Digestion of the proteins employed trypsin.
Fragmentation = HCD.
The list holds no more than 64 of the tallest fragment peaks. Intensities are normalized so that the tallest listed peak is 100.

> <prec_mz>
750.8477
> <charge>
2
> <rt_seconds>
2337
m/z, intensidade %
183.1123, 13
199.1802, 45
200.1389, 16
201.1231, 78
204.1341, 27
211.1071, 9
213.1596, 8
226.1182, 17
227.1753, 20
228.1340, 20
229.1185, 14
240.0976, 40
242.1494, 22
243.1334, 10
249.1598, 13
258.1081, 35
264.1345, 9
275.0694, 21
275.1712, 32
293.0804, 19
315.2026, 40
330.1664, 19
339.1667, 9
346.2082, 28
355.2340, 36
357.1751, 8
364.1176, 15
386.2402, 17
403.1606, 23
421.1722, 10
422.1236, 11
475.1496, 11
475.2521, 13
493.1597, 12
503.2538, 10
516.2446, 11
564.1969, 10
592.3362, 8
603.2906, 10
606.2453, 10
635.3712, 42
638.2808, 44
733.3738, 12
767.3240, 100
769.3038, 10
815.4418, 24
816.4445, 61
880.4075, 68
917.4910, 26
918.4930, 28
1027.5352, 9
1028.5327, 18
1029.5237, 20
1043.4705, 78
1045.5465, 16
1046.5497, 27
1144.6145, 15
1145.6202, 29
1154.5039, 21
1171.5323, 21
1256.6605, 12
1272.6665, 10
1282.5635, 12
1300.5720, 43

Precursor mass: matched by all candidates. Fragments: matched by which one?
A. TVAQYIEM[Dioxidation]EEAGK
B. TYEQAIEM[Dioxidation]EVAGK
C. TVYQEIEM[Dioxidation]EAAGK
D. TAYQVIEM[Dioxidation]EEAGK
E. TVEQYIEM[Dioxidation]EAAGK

E, TVEQYIEM[Dioxidation]EAAGK.

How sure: 90%
Peak labels: {"b2-H2O": 183.11, "b2": 201.12, "y2": 204.13, "y3": 275.17, "b3": 330.17, "internal VEQ-H2O": 339.17, "y4": 346.21, "internal VEQ": 357.18, "internal M[Dioxidation]EA": 364.12, "internal EQY-H2O": 403.16, "internal EQY": 421.17, "internal EM[Dioxidation]E": 422.12, "y5": 475.25, "internal EM[Dioxidation]EA": 493.16, "y6": 638.28, "y7": 767.32, "y8": 880.41, "y9": 1043.47, "y10-NH3": 1154.50, "y10": 1171.53, "y11-H2O": 1282.56, "y11": 1300.57}